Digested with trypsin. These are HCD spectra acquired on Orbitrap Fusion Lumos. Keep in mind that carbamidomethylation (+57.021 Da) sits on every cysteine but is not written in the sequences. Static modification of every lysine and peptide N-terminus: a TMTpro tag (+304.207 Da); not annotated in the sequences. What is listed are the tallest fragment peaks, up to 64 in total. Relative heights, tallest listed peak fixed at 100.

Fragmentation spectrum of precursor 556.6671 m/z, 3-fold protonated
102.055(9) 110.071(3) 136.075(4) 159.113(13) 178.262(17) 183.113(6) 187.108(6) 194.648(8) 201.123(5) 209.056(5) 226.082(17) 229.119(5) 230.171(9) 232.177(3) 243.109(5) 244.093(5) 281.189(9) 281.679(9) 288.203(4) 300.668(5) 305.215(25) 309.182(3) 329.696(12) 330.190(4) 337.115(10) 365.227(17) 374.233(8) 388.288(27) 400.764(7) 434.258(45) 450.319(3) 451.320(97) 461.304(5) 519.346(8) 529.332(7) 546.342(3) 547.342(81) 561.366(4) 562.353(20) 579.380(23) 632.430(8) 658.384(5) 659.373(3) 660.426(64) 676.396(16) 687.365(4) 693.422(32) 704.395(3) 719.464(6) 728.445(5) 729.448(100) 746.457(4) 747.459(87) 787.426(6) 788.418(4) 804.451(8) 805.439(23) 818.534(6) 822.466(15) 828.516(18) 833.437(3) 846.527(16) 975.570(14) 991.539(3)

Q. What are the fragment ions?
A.
| m/z | ion |
|---|---|
| 102.055 | E immonium |
| 159.113 | int SV-CO |
| 183.113 | int LS-H2O |
| 187.108 | int SV |
| 201.123 | int LS |
| 226.082 | int EN-H2O |
| 229.119 | int VE |
| 243.109 | int NQ |
| 244.093 | int EN |
| 281.679 | y2-NH3++ |
| 305.215 | whole tag |
| 434.258 | b1 |
| 451.320 | y1 |
| 519.346 | a2 |
| 529.332 | b2-H2O |
| 547.342 | b2 |
| 561.366 | y2-H2O |
| 562.353 | y2-NH3 |
| 579.380 | y2 |
| 632.430 | a3 |
| 660.426 | b3 |
| 676.396 | y3-NH3 |
| 693.422 | y3 |
| 719.464 | a4 |
| 729.448 | b4-H2O |
| 747.459 | b4 |
| 804.451 | y4-H2O |
| 805.439 | y4-NH3 |
| 818.534 | a5 |
| 822.466 | y4 |
| 828.516 | b5-H2O |
| 846.527 | b5 |
| 975.570 | b6 |
| 991.539 | y6-NH3 |

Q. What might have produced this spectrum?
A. ELLSVENQK
Probability: 99%

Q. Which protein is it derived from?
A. CAP-Gly domain-containing linker protein 1 (Clip1, Q922J3), residues 1095 to 1103.

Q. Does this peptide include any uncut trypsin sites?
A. Zero missed sites.

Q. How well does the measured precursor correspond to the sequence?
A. The error is +2.6 ppm relative to the theoretical m/z of 556.6656.